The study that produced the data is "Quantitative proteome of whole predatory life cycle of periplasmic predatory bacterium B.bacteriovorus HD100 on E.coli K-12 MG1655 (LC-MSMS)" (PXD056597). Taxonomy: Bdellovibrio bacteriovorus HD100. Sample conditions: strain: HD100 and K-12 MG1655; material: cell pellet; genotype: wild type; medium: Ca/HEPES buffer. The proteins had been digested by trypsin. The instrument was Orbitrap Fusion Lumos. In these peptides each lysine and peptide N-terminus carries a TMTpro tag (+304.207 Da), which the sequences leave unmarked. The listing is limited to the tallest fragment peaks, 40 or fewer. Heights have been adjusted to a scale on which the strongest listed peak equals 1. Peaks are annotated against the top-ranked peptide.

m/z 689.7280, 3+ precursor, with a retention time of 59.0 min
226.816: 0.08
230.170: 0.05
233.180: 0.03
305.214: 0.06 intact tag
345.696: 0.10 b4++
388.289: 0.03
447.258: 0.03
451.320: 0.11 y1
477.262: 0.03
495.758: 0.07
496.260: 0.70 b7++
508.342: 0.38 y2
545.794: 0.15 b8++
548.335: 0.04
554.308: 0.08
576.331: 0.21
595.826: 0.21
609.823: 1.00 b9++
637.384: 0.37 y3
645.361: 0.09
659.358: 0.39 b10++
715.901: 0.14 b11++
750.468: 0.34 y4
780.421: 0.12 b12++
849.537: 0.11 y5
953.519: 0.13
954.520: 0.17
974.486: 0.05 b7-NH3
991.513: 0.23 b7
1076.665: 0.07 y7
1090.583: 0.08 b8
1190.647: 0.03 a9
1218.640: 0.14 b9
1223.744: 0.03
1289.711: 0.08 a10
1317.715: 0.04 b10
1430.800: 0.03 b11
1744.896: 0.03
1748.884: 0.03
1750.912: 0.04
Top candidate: GRGDSVDVQVLEGK
Confidence: 0.99
Modifications: only the fixed ones; Elemental formula: C76[13C]14H153N21[15N]4O29; Calculated monoisotopic mass: 2066.1617 Da; Precursor error: +0.2 ppm; Share of listed intensity explained: 77%; Cleavages seen: 8 of 13; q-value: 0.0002; Observed mass: 2066.162 Da